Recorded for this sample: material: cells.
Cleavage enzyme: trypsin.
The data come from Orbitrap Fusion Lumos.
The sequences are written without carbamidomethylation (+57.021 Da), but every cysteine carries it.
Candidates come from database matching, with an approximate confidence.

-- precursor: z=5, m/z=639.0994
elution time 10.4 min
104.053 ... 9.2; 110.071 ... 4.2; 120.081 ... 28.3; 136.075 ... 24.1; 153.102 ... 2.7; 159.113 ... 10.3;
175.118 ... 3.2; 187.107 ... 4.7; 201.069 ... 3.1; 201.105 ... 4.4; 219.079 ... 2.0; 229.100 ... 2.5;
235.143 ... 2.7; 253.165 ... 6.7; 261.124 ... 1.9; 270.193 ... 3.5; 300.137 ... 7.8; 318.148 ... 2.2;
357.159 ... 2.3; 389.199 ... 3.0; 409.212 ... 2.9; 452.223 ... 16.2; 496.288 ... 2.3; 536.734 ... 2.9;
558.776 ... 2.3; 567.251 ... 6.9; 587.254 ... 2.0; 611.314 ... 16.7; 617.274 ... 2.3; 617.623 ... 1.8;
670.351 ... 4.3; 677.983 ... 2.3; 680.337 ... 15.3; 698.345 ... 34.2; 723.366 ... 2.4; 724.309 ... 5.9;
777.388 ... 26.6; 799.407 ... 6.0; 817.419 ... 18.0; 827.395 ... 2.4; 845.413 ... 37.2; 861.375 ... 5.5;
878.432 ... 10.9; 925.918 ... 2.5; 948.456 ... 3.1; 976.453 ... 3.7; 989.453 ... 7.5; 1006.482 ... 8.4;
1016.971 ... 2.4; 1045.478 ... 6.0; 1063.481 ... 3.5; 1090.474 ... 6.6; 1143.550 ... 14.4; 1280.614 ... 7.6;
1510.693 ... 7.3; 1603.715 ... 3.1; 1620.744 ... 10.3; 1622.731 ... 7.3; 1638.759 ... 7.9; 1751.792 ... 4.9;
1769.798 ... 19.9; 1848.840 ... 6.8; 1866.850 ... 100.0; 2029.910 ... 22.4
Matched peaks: y1 (175.118) | y3 (452.223) | y4 (567.251) | y5 (680.337) | y6 (777.388) | y6^2 (389.199) | y7 (878.432) | y8 (1006.482) | y9 (1143.550) | y10 (1280.614) | y12 (1510.693) | y13 (1638.759) | y14 (1769.798) | y15 (1866.850) | y16 (2029.910) | b2 (270.193) | b4 (496.288) | b5 (611.314) | b6 (698.345) | b7 (845.413) | b8 (976.453) | b9 (1063.481) | y13-H2O (1620.744) | y14-H2O (1751.792) | y15-H2O (1848.840) | b2-NH3 (253.165) | b7-H2O (827.395) | b9-H2O (1045.478) | a6 (670.351) | a7 (817.419) | a8 (948.456) | internal SV-CO (159.113) | internal SV (187.107) | internal MS-H2O (201.069) | internal PM-CO (201.105) | internal MS (219.079) | internal PM (229.100) | internal YP (261.124) | internal MSV-H2O (300.137) | internal MSV (318.148) | internal PMQ (357.159) | internal PMQTEH (724.309) | M immonium (104.053) | H immonium (110.071) | F immonium (120.081) | Y immonium (136.075)
Rank 1: LRPEDSFMSVYPMQTEHHQTPLDYNR - 0.99
PTMs: none
Chemical formula: C139H207N39O44S2
Error: +0.2 ppm
Intensity explained: 89%
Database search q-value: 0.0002
Neutral mass: 3190.461 Da